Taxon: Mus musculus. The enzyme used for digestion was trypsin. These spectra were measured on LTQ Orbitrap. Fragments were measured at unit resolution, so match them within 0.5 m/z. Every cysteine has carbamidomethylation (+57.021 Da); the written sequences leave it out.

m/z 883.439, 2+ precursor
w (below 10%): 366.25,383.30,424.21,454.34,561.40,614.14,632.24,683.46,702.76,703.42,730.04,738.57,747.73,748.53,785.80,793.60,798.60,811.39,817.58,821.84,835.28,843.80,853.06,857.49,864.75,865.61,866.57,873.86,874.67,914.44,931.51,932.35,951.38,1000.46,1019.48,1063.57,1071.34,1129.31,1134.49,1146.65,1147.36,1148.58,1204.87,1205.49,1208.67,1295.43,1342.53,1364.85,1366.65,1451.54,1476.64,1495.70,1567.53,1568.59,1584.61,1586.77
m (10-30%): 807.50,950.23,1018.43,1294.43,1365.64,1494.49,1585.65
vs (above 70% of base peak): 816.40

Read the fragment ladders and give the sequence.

Precursor: m/z 883.439; charge: 2+; neutral mass: 1764.863 Da.

y series from the C-terminal end, starting value H2O + H+ (19.018):
y? 561.40: +542.38 = an unread stretch
y? 632.24: +70.84 = A
y? 703.42: +71.18 = A
y? 816.40: +112.98 = L/I
y? 931.51: +115.11 = D
y? 1018.43: +86.92 = S
y? 1147.36: +128.93 = E
y? 1294.43: +147.07 = F
y? 1365.64: +71.21 = A
y? 1494.49: +128.85 = E
End of the y ladder to MH+: 271.38 = a gap (could be D + R, in either order)

b ions: N-terminus first, starting mass one proton (1.007):
b? 835.28: +834.27 = an unread stretch
b? 950.23: +114.95 = D
b? 1063.57: +113.34 = L/I
b? 1134.49: +70.92 = A
b? 1205.49: +71.00 = A
b? 1342.53: +137.04 = H
b? 1585.65: +243.12 = a gap (could be D + K/Q, or E + N, or G + W, or R + S, in either order)
End of the b ladder to MH+ - H2O: 162.21 = an unread stretch

Putting the steps together: {271.38}EAFESDLAAH{243.12}{162.21}. This is not a full sequence. Read L as L or I.

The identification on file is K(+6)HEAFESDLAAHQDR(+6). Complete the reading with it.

271.38 = K(+6)H (calculated 271.174)
243.12 = QD (calculated 243.086)
162.21 = R(+6) (calculated 162.121)
Calculated mass 1764.858 Da; observed 1764.863 Da.

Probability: 0.99
Peak assignments: y7 (816.40) | y9 (1018.43) | y11 (1294.43) | b14 (1585.65) | y12 (1365.64) | y13 (1494.49) | b8 (950.23) | y14-H2O²⁺ (807.50) | y5 (632.24) | y6 (703.42) | y10 (1147.36) | y4 (561.40) | b11 (1205.49) | y13²⁺ (747.73) | b10 (1134.49) | y8 (931.51) | y7 M+1 (817.58) | b12 (1342.53) | y13-H2O (1476.64) | b9 (1063.57) | y9-H2O (1000.46) | y5-H2O (614.14) | b3-H2O (383.30) | y12 M+1 (1366.65) | b7 (835.28) | y11 M+1 (1295.43) | b14 M+1 (1586.77) | b8 M+1 (951.38) | y9 M+1 (1019.48)